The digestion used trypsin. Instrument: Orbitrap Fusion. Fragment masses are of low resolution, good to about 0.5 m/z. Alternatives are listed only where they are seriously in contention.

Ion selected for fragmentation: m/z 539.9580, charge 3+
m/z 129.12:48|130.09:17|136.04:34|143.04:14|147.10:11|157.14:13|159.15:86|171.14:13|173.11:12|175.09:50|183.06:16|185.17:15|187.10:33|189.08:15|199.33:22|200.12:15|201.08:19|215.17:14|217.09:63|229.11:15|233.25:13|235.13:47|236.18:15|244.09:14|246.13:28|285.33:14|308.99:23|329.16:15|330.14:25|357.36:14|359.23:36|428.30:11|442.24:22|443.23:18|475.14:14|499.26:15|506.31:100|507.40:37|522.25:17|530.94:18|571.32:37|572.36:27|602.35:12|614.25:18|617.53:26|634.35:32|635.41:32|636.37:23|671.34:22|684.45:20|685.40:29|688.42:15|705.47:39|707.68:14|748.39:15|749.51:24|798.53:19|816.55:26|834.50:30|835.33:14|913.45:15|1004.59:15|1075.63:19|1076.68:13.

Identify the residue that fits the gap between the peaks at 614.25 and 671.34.
The interval measures 57.09 and matches glycine (G), residue mass 57.02.

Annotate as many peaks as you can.
- y1, 175.09
- y2, 246.13
- y3, 359.23
- y4, 506.31
- y5, 634.35
- y6, 705.47
- y7, 834.50
- y9, 1004.59
- y10, 1075.63
- y11 2+, 602.35
- b2, 187.10
- b6, 614.25
- b7, 671.34
- b9, 913.45
- y1-H2O, 157.14
- y2-NH3, 229.11
- y6-NH3, 688.42
- a2, 159.15
- y4 isotope, 507.40
- y7 isotope, 835.33
- y10 isotope, 1076.68

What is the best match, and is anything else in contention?
DALDKAGIEAQFIAR
Assignment confidence: 0.99

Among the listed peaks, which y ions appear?
y1, y2, y3, y4, y5, y6, y7, y9, y10 and y11.

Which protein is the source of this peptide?
Signal peptide peptidase SppA, 67K type (sppA, A0QSH0), residues 157 to 171.

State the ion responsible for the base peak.
The ion y4 gives the peak at m/z 506.31; it corresponds to the last 4 residues (FIAR), charge 1+.

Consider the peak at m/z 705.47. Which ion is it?
At m/z 705.47: y6, corresponding to the last 6 residues (AQFIAR), charge 1+.